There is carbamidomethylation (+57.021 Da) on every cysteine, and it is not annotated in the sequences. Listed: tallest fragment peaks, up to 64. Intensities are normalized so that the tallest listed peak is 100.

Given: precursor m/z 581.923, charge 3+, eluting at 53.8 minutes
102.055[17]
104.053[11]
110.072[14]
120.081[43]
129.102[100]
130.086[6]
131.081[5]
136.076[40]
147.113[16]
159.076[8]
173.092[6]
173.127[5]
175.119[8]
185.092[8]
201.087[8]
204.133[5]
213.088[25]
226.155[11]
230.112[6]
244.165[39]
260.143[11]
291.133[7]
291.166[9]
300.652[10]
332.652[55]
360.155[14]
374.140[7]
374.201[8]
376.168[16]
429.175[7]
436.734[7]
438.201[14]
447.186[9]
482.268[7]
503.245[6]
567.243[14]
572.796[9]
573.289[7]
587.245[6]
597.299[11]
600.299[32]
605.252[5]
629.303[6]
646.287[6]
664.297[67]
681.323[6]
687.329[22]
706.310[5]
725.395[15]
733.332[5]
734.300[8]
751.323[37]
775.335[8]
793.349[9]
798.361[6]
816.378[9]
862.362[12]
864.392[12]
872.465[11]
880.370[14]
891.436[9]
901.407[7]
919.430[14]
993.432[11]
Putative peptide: MKPDFSSAESPEM(+15.99)SGK
Confidence in the match: 99%
Chemical formula: C72H114N18O28S2 | Theoretical neutral mass: 1742.7491 Da | Intensity explained: 71% | Bonds covered: 10 of 15 | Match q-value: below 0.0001 | Protein: Dehydrogenase/reductase SDR family member 1 (Dhrs1, Q99L04) | Position in protein: 219-234 | Measured neutral mass: 1742.747 Da
Annotation: 129.102 [y1-H2O], 664.297 [y6], 332.652 [y6 2+], 120.081 [imm F], 751.323 [y7], 600.299 [y6-CH4SO], 213.088 [int. PD], 687.329 [y7-CH4SO], 102.055 [imm E], 147.113 [y1], 376.168 [y7 2+], 438.201 [y4], 880.370 [y8], 567.243 [y5], 360.155 [int. PDF], 862.362 [y8-H2O], 864.392 [b8], 104.053 [imm M], 993.432 [b9], 260.143 [b2], 226.155 [int. KP], 300.652 [y6-CH4SO 2+], 291.166 [y3], 447.186 [int. PDFS], 793.349 [b7], 159.076 [int. SA], 374.201 [y4-CH4SO], 185.092 [int. SP], 734.300 [y7-NH3], 201.087 [int. AE], 374.140 [int. PEM(+15.99)], 130.086 [y1-NH3], 646.287 [y6-H2O], 173.092 [int. AE-CO], 503.245 [y5-CH4SO], 605.252 [int. PDFSSA], 131.081 [int. SA-CO], 204.133 [y2]

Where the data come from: The sample was obtained from Mus musculus. Conditions of this sample: genotype: wild type; material: intestine; extract: integral membrane fraction (carbonate-extracted); time: adult. enzyme=trypsin.